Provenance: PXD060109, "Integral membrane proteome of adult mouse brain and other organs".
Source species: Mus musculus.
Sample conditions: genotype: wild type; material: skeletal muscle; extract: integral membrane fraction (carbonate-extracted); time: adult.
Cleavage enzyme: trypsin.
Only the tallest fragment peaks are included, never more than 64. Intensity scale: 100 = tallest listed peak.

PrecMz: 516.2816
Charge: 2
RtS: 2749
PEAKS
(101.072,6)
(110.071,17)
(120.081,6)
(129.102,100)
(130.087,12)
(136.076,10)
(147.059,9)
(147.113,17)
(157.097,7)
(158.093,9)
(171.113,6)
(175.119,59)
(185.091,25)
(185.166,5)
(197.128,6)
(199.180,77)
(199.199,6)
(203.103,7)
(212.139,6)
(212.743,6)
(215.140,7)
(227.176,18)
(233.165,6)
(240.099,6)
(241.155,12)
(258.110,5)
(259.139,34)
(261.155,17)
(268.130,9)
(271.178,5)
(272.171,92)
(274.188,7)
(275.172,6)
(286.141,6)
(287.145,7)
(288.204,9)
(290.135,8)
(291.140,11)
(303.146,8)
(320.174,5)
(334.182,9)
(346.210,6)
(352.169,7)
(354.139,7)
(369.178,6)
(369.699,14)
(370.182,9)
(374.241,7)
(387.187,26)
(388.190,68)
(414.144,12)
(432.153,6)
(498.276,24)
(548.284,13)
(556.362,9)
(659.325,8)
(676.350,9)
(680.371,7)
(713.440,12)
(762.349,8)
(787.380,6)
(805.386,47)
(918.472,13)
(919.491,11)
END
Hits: {"IIEQC[+71.0371]LNK": 0.90}
Molecular formula: C44H78N12O14S
Precursor error: +0.5 ppm
Explained intensity: 36%
Cleavages seen: 7 of 7
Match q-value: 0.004
From protein: NADH dehydrogenase [ubiquinone] iron-sulfur protein 2, mitochondrial (Ndufs2, Q91WD5)
Observed mass: 1030.549 Da
Order not fixed by the main ion series: none
Ions assigned: {"y1": 147.113, "y2": 261.155, "y3": 374.241, "y4": 548.284, "y5": 676.350, "y6": 805.386, "y7": 918.472, "b2": 227.176, "y1-H2O": 129.102, "y1-NH3": 130.087, "y5-NH3": 659.325, "y6-H2O": 787.380, "a2": 199.180, "int(EQC[+71.0371]-H2O)": 414.144, "int(EQC[+71.0371])": 432.153, "imm(Q)": 101.072}